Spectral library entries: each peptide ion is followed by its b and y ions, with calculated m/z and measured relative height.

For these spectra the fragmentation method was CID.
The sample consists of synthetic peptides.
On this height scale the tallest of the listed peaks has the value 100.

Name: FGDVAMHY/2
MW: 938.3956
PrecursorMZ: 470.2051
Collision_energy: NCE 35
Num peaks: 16
182.081 58 y1
205.097 20 b2
310.647 92 y5^2
319.140 15 y2
320.124 54 b3
379.668 15 b7^2
396.671 1 y7^2
419.193 29 b4
450.181 30 y3
490.230 11 b5
521.218 100 y4
620.286 32 y5
621.270 14 b6
735.313 52 y6
758.329 35 b7
792.334 34 y7

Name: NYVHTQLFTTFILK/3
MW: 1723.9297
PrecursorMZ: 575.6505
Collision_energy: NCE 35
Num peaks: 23
278.114 8 b2
361.726 2 y6^2
372.177 2 b6^2
428.719 5 b7^2
435.260 7 y7^2
491.802 2 y8^2
502.253 10 b8^2
520.349 3 y4
552.777 7 b9^2
555.832 2 y9^2
606.355 1 y10^2
621.397 8 y5
674.885 4 y11^2
722.445 26 y6
724.419 100 y12^2
733.377 2 b12^2
743.347 4 b6
789.919 2 b13^2
805.951 8 y13^2
856.431 7 b7
869.513 13 y7
982.597 3 y8
1003.500 1 b8

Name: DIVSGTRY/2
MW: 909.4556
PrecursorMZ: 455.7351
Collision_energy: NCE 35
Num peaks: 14
182.081 10 y1
229.118 59 b2
328.187 41 b3
338.182 2 y2
341.680 18 y6^2
365.198 5 b7^2
415.219 20 b4
439.230 5 y3
472.240 1 b5
496.251 29 y4
573.288 2 b6
583.283 88 y5
682.352 100 y6
729.389 21 b7

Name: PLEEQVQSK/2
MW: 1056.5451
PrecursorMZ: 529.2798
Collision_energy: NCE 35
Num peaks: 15
211.144 18 b2
234.145 10 y2
340.187 13 b3
362.203 8 y3
461.272 9 y4
469.229 10 b4
480.753 4 y8^2
589.330 14 y5
597.288 6 b5
696.356 10 b6
718.373 27 y6
824.415 10 b7
847.416 100 y7
911.447 3 b8
960.500 17 y8

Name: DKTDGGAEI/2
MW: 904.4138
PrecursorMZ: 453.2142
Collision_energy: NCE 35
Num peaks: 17
132.102 11 y1
244.129 14 b2
261.145 16 y2
323.146 4 b7^2
332.182 5 y3
345.177 8 b3
387.667 28 b8^2
389.203 8 y4
395.701 6 y8^2
446.225 8 y5
460.204 8 b4
517.225 7 b5
561.251 5 y6
574.247 6 b6
645.284 58 b7
662.299 28 y7
774.326 100 b8

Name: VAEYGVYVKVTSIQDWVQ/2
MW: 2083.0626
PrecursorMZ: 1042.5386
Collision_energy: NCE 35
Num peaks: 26
432.224 4 y3
463.219 2 b4
520.240 8 b5
602.322 2 y10^2
619.309 18 b6
675.310 35 y5
705.387 1 b13^2
769.417 3 b14^2
782.372 27 b7
782.922 10 y13^2
811.433 2 y14^2
826.930 3 b15^2
875.426 5 y7
881.440 53 b8
892.965 18 y15^2
919.970 4 b16^2
957.486 14 y16^2
969.504 12 b17^2
1108.604 2 b10
1203.637 100 y10
1302.705 42 y11
1409.767 10 b13
1465.769 46 y12
1564.837 5 y13
1621.858 7 y14
1938.001 3 b17

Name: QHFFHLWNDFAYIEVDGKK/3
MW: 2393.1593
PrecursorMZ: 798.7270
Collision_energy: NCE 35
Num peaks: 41
332.229 21 y3
349.164 3 b5^2
394.729 12 y7^2
405.706 2 b6^2
413.193 2 b3
447.256 10 y4
476.261 16 y8^2
511.779 12 y9^2
546.325 41 y5
555.767 7 b8^2
560.262 2 b4
585.314 14 y10^2
613.281 9 b9^2
642.827 7 y11^2
675.367 60 y6
686.815 19 b10^2
697.320 4 b5
699.849 27 y12^2
722.333 20 b11^2
788.451 93 y7
792.888 24 y13^2
803.865 6 b12^2
810.405 2 b6
849.430 33 y14^2
860.407 10 b13^2
917.960 53 y15^2
924.928 7 b14^2
951.515 90 y8
974.462 7 b15^2
991.494 47 y16^2
996.484 3 b7
1022.552 56 y9
1031.976 8 b16^2
1065.028 100 y17^2
1110.527 4 b8
1169.620 21 y10
1225.554 3 b9
1284.647 9 y11
1398.690 8 y12
1443.659 1 b11
1584.769 1 y13

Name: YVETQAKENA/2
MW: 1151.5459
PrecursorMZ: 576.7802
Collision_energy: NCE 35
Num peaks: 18
204.098 4 y2
263.139 27 b2
333.140 3 y3
392.182 15 b3
445.714 4 y8^2
461.235 17 y4
475.235 5 b8^2
493.229 9 b4
495.249 6 y9^2
532.273 100 y5
621.288 17 b5
660.331 14 y6
692.325 15 b6
761.379 28 y7
820.420 6 b7
890.421 61 y8
949.463 15 b8
989.490 3 y9